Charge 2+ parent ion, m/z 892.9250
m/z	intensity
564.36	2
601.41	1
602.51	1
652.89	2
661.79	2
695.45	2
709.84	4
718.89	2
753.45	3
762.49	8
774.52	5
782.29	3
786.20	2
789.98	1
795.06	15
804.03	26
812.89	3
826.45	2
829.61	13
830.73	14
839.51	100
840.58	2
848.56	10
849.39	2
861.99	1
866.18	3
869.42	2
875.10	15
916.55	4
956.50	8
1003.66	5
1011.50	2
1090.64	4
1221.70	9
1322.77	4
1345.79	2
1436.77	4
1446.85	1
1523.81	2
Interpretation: (+229.16)-LEEDISSSMTNSTAA [0.99]
Molecular formula: C69[13C]4H122N17[15N]O31S
Precursor mass error: +0.3 ppm
Share of listed intensity explained: 21%
Bond coverage: 9 of 14
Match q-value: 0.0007
Cleavage: one end was not made by the enzyme
Order taken from the database: L1-E3, D4-I5, T13-A15
Matched peaks: [(564.36, "y6"), (601.41, "b3"), (782.29, "y8"), (829.61, "b5"), (869.42, "y9"), (916.55, "b6"), (956.50, "y10"), (1003.66, "b7"), (1090.64, "b8"), (1221.70, "b9"), (1322.77, "b10"), (1436.77, "b11"), (1523.81, "b12")]

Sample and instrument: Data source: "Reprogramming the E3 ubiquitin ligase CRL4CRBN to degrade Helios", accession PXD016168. The sample was taken from Homo sapiens. Peptides were produced with trypsin as the protease. Mass spectrometer Orbitrap Fusion Lumos, fragmentation CID. Fragments were measured at unit resolution, so match them within 0.5 m/z.